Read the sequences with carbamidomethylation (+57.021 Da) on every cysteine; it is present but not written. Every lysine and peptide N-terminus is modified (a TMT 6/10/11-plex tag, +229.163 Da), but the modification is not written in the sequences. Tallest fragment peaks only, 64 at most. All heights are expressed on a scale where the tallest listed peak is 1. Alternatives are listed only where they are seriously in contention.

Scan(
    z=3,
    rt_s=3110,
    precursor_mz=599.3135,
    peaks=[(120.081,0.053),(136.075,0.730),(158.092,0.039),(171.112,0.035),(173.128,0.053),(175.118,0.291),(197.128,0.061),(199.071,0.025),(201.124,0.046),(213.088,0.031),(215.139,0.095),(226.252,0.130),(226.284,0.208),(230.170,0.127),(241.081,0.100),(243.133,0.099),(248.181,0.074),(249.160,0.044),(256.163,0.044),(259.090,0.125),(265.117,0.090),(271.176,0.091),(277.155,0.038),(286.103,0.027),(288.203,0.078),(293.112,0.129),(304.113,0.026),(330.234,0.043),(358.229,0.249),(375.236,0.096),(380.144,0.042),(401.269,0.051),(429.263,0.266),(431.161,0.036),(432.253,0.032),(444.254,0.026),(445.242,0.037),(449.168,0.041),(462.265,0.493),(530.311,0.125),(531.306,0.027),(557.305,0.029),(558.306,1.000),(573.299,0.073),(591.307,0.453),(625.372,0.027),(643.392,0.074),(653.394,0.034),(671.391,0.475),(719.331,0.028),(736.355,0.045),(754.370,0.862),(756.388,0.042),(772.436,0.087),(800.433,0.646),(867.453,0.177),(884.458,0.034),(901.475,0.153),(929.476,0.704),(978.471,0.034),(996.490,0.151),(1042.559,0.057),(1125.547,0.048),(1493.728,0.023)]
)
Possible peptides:
- QAELEEIYESSIR, 0.99
Modified residues: only the fixed ones
Theoretical neutral mass: 1794.9202 Da
Precursor error: -0.9 ppm
Intensity explained: 89%
Bond coverage: 12 of 12
From protein: Adhesion G protein-coupled receptor E5 (ADGRE5, P48960)
Protein positions: 423-435
Species: Homo sapiens
Neutral mass: 1794.919 Da
Residues whose order the peaks leave open: none
Fragment matches: 558.306 [b3+], 754.370 [y6+], 136.075 [Y immonium], 929.476 [b6+], 800.433 [b5+], 462.265 [y4+], 671.391 [b4+], 591.307 [y5+], 175.118 [y1+], 429.263 [b2+], 358.229 [b1+], 867.453 [y7+], 901.475 [a6+], 996.490 [y8+], 293.112 [int YE], 230.170 [tag ion], 259.090 [int EE], 530.311 [a3+], 241.081 [int EE-H2O], 243.133 [int EL], 375.236 [y3+], 215.139 [int EL-CO], 271.176 [y2-NH3+], 265.117 [int YE-CO], 772.436 [a5+], 288.203 [y2+], 643.392 [a4+], 573.299 [y5-H2O+], 1042.559 [b7+], 173.128 [int SI-CO], 401.269 [a2+], 1125.547 [y9+], 201.124 [int SI], 736.355 [y6-H2O+], 249.160 [int IY-CO], 330.234 [a1+], 380.144 [int YES], 158.092 [y1-NH3+], 277.155 [int IY], 445.242 [y4-NH3+], 286.103 [int ESS-H2O], 444.254 [y4-H2O+], 304.113 [int ESS]

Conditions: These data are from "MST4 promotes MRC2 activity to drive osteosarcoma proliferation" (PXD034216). Species of origin: Homo sapiens. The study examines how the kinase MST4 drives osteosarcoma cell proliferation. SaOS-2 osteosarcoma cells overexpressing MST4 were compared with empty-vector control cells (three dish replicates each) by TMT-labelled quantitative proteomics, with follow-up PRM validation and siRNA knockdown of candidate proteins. The proteins had been digested by trypsin. Measured on Orbitrap Fusion (HCD).